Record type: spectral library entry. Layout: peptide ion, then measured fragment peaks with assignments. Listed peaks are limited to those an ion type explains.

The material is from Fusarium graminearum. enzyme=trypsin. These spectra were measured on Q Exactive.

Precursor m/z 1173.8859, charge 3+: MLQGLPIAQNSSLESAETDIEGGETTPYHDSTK
242.150	12	internal LQ
245.132	10	b2
253.094	4	internal HD
268.165	4	internal GLP
282.182	5	internal PIA
299.172	38	internal LQG
335.193	13	y3
373.190	11	b3
402.220	4	a4
410.239	12	internal PIAQ
412.202	6	b4-18
412.255	7	internal LQGL
413.185	14	b4-17
430.212	54	b4
450.219	13	y4
515.303	23	a5
524.285	10	internal PIAQN
526.271	5	b5-17
543.299	18	b5
587.281	14	y5
847.398	73	y7
930.435	5	y8-18
948.442	18	y8
1049.490	16	y9
1235.560	10	y11
1292.577	45	y12
1340.101	11	y25-17^2
1375.590	8	y26-17^2
1384.121	14	y26^2
1421.614	35	y13
1480.190	6	y28-18^2
1480.678	25	y28-17^2
1489.185	46	y28^2
1489.683	100	y28^2 isotope
1534.715	15	y14
1649.728	17	y15
1750.765	13	y16
1879.832	12	y17
2037.877	20	y19
2166.947	10	y20
How sure: near certain

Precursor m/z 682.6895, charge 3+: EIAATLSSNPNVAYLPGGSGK
155.082	2	internal PG
173.092	2	internal AT
184.109	2	internal NP-28
202.083	1	internal SN
204.135	2	y2
207.114	2	internal AY-28
212.103	21	internal NP
215.140	32	a2
225.124	3	b2-18
226.119	5	internal AAT-18
235.108	3	internal AY
243.135	9	b2
244.130	4	internal AAT
268.167	4	internal LPG
281.125	3	internal SNP-18
284.160	1	internal TLS-18
289.115	2	internal SSN
291.167	4	y3
296.161	15	b3-18
299.136	4	internal SNP
302.172	1	internal TLS
311.172	8	internal PNV
314.172	7	b3
334.177	1	internal VAY
348.190	5	y4
356.157	2	internal PGGSG
357.214	1	a4
367.199	5	b4-18
382.207	3	internal PNVA
385.210	3	b4
386.167	1	internal SSNP
405.210	7	y5
468.250	8	b5-18
484.253	11	y6-18
486.257	5	b5
502.263	100	y6
545.276	1	internal PNVAY
580.315	4	y12^2
581.331	4	b6-18
597.335	2	y7-18
615.349	24	y7
658.358	2	internal PNVAYL
668.364	2	b7-18
686.368	2	b7
778.412	24	y8
849.449	35	y9
869.442	2	b9-18
887.453	3	b9
948.518	10	y10
1062.563	4	y11
1142.589	3	y12-17
1159.610	9	y12
How sure: near certain